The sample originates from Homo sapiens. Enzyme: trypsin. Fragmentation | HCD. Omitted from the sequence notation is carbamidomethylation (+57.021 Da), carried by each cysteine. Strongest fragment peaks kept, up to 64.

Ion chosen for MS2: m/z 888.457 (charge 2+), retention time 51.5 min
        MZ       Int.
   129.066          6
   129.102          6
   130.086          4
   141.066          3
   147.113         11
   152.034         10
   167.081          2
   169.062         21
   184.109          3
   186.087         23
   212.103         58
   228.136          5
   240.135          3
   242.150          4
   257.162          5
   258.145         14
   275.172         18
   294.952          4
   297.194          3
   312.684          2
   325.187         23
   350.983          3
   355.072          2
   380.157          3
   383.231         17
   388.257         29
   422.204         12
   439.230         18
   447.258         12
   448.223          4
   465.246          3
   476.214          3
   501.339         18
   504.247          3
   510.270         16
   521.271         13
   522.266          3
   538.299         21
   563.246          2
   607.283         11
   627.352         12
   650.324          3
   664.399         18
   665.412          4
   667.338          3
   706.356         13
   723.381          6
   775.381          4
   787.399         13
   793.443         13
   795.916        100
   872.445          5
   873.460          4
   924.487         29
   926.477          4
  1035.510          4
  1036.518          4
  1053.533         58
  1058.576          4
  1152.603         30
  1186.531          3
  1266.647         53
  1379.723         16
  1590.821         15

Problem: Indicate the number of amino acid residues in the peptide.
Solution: 15 residues.

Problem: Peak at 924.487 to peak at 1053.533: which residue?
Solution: Peak-to-peak difference 129.046; matches glutamine (Q) with deamidation, residue mass 129.043.

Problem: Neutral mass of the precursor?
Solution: Evaluating 2 × (m/z − 1.00728) gives 1774.899 Da.

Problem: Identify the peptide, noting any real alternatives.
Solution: GQPNLNVQ[Deamidated]MEYLLQK
P(correct): 0.99

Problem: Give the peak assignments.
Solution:
m/z 147.113: y1
m/z 275.172: y2
m/z 388.257: y3
m/z 501.339: y4
m/z 664.399: y5
m/z 793.443: y6
m/z 924.487: y7
m/z 1053.533: y8
m/z 1152.603: y9
m/z 1266.647: y10
m/z 1379.723: y11
m/z 1590.821: y13
m/z 795.916: y13^2
m/z 186.087: b2
m/z 510.270: b5
m/z 723.381: b7
m/z 129.102: y1-H2O
m/z 130.086: y1-NH3
m/z 257.162: y2-H2O
m/z 258.145: y2-NH3
m/z 1035.510: y8-H2O
m/z 1036.518: y8-NH3
m/z 787.399: y13-NH3^2
m/z 169.062: b2-NH3
m/z 380.157: b4-NH3
m/z 607.283: b6-NH3
m/z 706.356: b7-NH3
m/z 184.109: internal PN-CO
m/z 212.103: internal PN
m/z 228.136: internal NL
m/z 242.150: internal LQ
m/z 325.187: internal PNL
m/z 439.230: internal PNLN
m/z 538.299: internal PNLNV
m/z 667.338: internal PNLNVQ[Deamidated]

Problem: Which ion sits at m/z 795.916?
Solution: mz=795.916; ion=y13^2; description=the last 13 residues (PNLNVQMEYLLQK), charge 2+